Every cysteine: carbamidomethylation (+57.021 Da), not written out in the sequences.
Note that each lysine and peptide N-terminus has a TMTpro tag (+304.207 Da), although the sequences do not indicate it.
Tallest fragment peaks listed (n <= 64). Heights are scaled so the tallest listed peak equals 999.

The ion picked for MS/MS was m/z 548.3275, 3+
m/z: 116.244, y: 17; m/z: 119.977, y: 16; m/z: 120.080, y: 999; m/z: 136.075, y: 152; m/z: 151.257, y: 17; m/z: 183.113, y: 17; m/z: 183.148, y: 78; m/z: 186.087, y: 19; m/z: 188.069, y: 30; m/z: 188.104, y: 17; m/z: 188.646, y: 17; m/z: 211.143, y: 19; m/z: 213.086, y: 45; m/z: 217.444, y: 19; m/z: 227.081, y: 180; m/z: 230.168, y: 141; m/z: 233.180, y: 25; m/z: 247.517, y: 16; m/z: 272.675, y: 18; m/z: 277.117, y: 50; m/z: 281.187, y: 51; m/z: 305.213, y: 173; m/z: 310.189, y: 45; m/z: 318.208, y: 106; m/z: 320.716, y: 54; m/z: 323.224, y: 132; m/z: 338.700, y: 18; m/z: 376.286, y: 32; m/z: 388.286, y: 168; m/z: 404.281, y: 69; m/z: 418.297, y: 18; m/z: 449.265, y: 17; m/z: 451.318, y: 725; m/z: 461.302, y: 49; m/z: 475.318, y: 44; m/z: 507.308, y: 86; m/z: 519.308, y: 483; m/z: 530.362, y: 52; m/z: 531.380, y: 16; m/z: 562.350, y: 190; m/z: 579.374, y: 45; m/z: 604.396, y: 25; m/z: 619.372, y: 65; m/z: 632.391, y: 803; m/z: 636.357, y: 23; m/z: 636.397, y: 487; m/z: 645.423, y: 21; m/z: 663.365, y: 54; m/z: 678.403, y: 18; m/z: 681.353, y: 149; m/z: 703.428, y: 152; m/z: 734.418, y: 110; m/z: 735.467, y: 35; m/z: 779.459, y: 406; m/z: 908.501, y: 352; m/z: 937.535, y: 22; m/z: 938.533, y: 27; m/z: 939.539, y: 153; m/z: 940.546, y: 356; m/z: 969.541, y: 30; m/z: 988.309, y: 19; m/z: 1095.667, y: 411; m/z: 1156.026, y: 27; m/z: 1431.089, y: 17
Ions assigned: 120.080 is imm(F), 186.087 is internal-GQ, 277.117 is internal-FE, 305.213 is cleaved tag, 310.189 is y3-NH3²⁺, 376.286 is a1, 404.281 is b1, 451.318 is y1, 519.308 is b2, 562.350 is y2-NH3, 579.374 is y2, 604.396 is a3, 619.372 is y3-NH3, 632.391 is b3, 636.397 is y3, 735.467 is y4, 779.459 is b4, 908.501 is b5
Proposed sequence: VDLFEVGQK
Probability: 99%
Not ruled out: none found
Elemental formula: C63[13C]14H125N13[15N]4O21
Error: +1.2 ppm
Explained intensity: 61%
Specificity: one end was not made by the enzyme

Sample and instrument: Enzyme used for proteolysis: trypsin. Instrument: Orbitrap Exploris 480. The peak lists were processed by MaxQuant, which moves fragments of known charge to their 1+ m/z.